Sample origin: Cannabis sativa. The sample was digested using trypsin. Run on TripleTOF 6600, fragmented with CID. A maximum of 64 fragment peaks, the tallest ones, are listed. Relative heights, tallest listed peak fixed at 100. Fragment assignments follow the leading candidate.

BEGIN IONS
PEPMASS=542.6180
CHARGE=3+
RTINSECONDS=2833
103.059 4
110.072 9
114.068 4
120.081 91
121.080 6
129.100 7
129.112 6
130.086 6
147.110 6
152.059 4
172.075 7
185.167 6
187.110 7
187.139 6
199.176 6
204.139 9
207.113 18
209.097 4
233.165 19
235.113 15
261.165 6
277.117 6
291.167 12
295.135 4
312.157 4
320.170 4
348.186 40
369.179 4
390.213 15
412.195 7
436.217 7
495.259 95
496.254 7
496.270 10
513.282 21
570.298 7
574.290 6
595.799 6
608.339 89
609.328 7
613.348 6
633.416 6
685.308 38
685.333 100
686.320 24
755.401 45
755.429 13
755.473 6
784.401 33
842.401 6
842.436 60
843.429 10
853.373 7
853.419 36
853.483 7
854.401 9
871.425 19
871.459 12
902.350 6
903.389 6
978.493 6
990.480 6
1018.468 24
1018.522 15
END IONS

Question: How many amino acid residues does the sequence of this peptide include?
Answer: Residue count: 15.

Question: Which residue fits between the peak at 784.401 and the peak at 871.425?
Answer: The observed gap, 87.024, agrees with the residue mass of serine (S), 87.032.

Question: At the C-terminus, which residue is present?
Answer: Lysine (K)

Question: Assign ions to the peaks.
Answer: y3 at 291.17 | y4 at 348.19 | y5 at 495.26 | y6 at 608.34 | y7 at 755.40 | y8 at 842.44 | b4 at 513.28 | b5 at 570.30 | b6 at 685.33 | b7 at 784.40 | b8 at 871.43 | b8++ at 436.22 | y1-NH3 at 130.09 | y2-NH3 at 187.11 | b4-NH3 at 496.25 | b8-H2O at 853.42 | b8-NH3 at 854.40 | a8 at 843.43 | F immonium at 120.08

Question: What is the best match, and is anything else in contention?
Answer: NRLEGDVSFLFGSGK, 0.99

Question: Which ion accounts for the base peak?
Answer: Ion: b6. m/z: 685.333. Corresponds to the first 6 residues (NRLEGD), charge 1+.